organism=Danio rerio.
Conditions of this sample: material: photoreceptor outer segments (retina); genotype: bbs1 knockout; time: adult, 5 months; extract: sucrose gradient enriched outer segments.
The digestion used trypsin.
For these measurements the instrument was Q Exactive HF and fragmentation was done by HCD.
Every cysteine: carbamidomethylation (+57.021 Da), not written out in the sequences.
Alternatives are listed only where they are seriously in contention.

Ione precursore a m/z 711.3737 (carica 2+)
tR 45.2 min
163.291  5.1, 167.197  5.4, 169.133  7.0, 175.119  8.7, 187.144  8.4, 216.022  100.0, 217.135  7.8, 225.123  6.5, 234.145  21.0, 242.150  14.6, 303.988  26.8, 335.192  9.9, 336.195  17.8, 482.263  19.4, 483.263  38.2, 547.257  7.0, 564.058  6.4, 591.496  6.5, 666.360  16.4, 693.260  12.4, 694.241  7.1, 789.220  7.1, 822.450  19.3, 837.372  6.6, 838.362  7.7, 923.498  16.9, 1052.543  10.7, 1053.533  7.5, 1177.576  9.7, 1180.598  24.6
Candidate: LQQETGVSTGFVR (confidence 99%)
Modifications: none
Monoisotopic mass: 1420.7310 Da
Protein's organism: Danio rerio
Neutral mass: 1420.733 Da
Residues whose order the peaks leave open: L1-Q2, G6-V7, S8-V12
Fragment ions:
163.291  5.1 (unknown), 167.197  5.4 (unknown), 169.133  7.0 (unknown), 175.119  8.7 (y1), 187.144  8.4 (unknown), 216.022  100.0 (unknown), 217.135  7.8 (unknown), 225.123  6.5 (b2-NH3), 234.145  21.0 (unknown), 242.150  14.6 (b2), 303.988  26.8 (unknown), 335.192  9.9 (unknown), 336.195  17.8 (unknown), 482.263  19.4 (unknown), 483.263  38.2 (unknown), 547.257  7.0 (unknown), 564.058  6.4 (unknown), 591.496  6.5 (unknown), 666.360  16.4 (y6), 693.260  12.4 (unknown), 694.241  7.1 (unknown), 789.220  7.1 (unknown), 822.450  19.3 (y8), 837.372  6.6 (unknown), 838.362  7.7 (unknown), 923.498  16.9 (y9), 1052.543  10.7 (y10), 1053.533  7.5 (unknown), 1177.576  9.7 (unknown), 1180.598  24.6 (y11)